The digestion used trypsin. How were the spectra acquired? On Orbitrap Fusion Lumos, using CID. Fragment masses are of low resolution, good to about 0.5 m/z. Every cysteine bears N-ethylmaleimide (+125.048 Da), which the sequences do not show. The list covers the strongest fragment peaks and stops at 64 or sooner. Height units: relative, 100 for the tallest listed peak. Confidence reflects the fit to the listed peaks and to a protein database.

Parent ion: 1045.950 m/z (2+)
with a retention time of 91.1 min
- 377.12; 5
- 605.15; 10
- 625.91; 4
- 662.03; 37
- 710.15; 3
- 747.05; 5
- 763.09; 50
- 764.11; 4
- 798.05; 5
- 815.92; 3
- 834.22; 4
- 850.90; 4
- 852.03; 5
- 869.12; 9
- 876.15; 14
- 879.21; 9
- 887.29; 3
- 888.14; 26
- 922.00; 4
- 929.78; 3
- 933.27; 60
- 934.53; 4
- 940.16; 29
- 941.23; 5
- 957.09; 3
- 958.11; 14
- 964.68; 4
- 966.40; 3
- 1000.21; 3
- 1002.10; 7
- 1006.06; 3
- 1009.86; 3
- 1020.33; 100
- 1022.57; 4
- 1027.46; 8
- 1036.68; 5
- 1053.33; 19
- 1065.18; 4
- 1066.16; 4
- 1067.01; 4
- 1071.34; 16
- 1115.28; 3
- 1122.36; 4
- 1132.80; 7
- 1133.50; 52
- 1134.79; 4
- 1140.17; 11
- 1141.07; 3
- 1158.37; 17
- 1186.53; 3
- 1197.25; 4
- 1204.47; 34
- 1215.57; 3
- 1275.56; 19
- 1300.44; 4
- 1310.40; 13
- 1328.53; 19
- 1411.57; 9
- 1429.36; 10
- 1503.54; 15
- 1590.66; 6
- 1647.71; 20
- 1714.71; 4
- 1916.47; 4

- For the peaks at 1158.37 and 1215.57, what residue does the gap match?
  gap=57.20; residue=glycine (G); residue mass=57.02

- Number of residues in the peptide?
  Residue count: 18.

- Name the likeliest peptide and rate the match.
  SCQGSCAALSGLTGCTTR, probability 0.99

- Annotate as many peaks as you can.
  1020.33 [y9], 933.27 [y8], 1133.50 [y10], 763.09 [y6], 662.03 [y5], 1204.47 [y11], 940.16 [b8-18], 888.14 [y16(2+)], 1647.71 [y15], 1053.33 [b9-18], 1328.53 [b12], 1275.56 [y12], 1158.37 [b10], 1071.34 [b9], 1503.54 [y13], 876.15 [y7], 958.11 [b8], 1310.40 [b12-18], 1140.17 [b10-18], 1429.36 [b13], 605.15 [y4], 869.12 [b7-18], 879.21 [y16-18(2+)], 1411.57 [b13-18], 1590.66 [y14], 377.12 [y3], 798.05 [b6-18], 1300.44 [a12], 764.11 [y6+i], 1714.71 [b15], 1197.25 [b11-18], 1916.47 [b17], 1115.28 [y10-18], 1186.53 [y11-18], 1141.07 [b10-18+i], 887.29 [b7], 1215.57 [b11]

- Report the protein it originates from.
  Mucin-2 (Fcgbp, E9Q9C6), residues 2311 to 2328.

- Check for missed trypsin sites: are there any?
  No missed sites.